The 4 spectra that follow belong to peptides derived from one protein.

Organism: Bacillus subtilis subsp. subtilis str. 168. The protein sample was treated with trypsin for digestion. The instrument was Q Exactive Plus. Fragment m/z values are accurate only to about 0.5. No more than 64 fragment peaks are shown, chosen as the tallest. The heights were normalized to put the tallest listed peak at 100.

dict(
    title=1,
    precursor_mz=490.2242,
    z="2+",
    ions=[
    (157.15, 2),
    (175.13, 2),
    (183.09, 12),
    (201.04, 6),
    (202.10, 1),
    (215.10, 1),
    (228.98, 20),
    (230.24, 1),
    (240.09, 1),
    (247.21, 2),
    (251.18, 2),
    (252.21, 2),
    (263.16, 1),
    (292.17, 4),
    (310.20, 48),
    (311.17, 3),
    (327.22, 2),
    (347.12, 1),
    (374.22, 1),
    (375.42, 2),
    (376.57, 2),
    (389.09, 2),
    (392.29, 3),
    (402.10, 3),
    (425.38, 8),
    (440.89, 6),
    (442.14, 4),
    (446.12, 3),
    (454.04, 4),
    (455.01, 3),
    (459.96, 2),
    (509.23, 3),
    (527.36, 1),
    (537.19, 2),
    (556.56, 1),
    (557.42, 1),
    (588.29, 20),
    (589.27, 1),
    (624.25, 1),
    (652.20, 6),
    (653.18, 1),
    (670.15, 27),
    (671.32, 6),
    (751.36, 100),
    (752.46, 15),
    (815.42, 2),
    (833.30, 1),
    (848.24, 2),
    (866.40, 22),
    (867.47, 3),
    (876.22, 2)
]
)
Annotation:
ion	m/z
a2	201.04
b2	228.98
y2-H2O	292.17
y2	310.20
b3	392.29
y4	588.29
y4+i	589.27
b5-H2O	652.20
b5-H2O+i	653.18
b5	670.15
b5+i	671.32
y5	751.36
y5+i	752.46
y6-H2O	848.24
y6	866.40
y6+i	867.47
Possible identities:
#1 LDYYDYK, 0.99

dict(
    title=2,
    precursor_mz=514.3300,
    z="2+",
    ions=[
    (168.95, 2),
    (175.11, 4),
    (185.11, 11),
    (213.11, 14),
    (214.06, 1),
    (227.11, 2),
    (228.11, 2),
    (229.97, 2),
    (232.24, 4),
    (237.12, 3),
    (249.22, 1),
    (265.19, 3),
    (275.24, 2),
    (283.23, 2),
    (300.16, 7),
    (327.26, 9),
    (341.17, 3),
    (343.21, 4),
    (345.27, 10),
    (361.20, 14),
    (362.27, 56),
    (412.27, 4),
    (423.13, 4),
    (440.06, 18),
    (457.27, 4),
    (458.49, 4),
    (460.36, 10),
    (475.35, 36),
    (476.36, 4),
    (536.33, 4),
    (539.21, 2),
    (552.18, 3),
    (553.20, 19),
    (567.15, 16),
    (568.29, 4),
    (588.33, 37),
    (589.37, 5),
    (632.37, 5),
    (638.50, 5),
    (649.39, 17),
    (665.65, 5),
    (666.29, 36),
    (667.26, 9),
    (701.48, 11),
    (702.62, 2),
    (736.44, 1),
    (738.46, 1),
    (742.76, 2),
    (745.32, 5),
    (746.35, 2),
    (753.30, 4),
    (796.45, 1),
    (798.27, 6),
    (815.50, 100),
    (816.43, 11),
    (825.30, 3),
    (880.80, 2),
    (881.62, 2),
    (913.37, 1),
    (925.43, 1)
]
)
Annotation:
ion	m/z
a2	185.11
b2	213.11
b3	327.26
y3-NH3	345.27
y3	362.27
a4	412.27
b4-NH3	423.13
b4	440.06
y4-H2O	457.27
y4	475.35
y4+i	476.36
b5-NH3	536.33
b5	553.20
y5	588.33
y5+i	589.37
a6	638.50
b6-NH3	649.39
b6	666.29
b6+i	667.26
y6	701.48
y6+i	702.62
b7	753.30
y7	815.50
y7+i	816.43
Possible identities:
#1 LVNLIISQK, 0.99

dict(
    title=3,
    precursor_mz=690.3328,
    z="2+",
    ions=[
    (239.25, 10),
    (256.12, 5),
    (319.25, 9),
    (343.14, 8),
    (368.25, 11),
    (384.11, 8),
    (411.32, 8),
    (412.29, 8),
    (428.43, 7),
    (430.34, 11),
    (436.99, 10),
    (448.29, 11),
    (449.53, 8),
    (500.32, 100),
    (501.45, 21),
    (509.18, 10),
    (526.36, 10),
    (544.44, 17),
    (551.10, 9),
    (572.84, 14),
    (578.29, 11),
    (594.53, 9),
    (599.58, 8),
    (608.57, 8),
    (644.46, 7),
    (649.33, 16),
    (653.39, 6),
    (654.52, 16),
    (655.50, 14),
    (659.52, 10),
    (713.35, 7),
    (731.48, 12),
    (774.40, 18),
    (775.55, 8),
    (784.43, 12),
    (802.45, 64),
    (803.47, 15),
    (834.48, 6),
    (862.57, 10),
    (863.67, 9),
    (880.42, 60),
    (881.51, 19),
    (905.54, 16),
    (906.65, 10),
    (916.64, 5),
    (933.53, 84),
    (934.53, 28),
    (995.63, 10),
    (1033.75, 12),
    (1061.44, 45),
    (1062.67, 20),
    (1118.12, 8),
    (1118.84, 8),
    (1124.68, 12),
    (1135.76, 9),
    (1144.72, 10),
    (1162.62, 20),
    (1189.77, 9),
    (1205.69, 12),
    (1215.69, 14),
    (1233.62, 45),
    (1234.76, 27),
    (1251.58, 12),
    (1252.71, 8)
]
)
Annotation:
ion	m/z
b2-NH3	239.25
b2	256.12
y3	319.25
b3-NH3	368.25
y8²⁺	412.29
y4-NH3	430.34
b4	500.32
b4+i	501.45
y5	578.29
b6	644.46
y6	649.33
b7-H2O	713.35
b7	731.48
b8-H2O	784.43
b8	802.45
b8+i	803.47
y9-H2O	862.57
y9	880.42
y9+i	881.51
b9-NH3	916.64
b9	933.53
b9+i	934.53
y10	995.63
b10	1061.44
y11	1124.68
b11-H2O	1144.72
b11	1162.62
b12-H2O	1215.69
b12	1233.62
b12+i	1234.76
Possible identities:
#1 VREDGSSAMQTAK, 0.99

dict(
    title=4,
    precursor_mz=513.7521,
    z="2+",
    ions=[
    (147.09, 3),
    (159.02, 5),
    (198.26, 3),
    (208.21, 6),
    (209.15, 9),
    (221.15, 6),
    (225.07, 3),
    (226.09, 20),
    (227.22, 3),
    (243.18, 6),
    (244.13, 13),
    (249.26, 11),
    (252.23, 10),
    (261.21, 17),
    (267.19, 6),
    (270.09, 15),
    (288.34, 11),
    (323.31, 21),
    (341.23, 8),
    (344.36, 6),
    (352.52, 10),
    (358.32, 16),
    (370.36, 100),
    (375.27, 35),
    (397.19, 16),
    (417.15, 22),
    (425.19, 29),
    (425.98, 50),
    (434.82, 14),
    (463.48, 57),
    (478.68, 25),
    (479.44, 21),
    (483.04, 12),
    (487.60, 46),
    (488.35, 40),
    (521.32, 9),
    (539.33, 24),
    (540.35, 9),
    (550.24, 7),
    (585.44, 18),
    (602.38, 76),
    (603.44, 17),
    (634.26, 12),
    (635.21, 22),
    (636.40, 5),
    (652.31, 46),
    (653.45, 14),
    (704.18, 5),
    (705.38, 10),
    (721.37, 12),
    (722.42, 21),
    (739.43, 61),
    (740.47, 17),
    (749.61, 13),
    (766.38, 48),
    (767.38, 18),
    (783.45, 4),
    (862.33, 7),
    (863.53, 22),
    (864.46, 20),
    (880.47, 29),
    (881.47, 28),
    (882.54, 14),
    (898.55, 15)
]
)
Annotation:
ion	m/z
y1	147.09
b2	159.02
y2-H2O	243.18
y2-NH3	244.13
y2	261.21
y6²⁺	370.36
y3	375.27
a4	397.19
b4	425.19
y7²⁺	434.82
y8²⁺	463.48
y4	488.35
b5-H2O	521.32
b5	539.33
b5+i	540.35
y5	602.38
y5+i	603.44
b6-H2O	634.26
b6	652.31
b6+i	653.45
y6-NH3	722.42
y6	739.43
y6+i	740.47
b7	766.38
b7+i	767.38
b8-H2O	862.33
b8	880.47
Possible identities:
#1 TGEHNLNNK, 0.99

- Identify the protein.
  Minor teichoic acid biosynthesis protein GgaB (ggaB, P46918).

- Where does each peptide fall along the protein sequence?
  TGEHNLNNK (136-144), LVNLIISQK (191-199), VREDGSSAMQTAK (214-226), LDYYDYK (829-835).

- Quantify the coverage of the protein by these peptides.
  The covered part amounts to 38 of 900 residues (4%).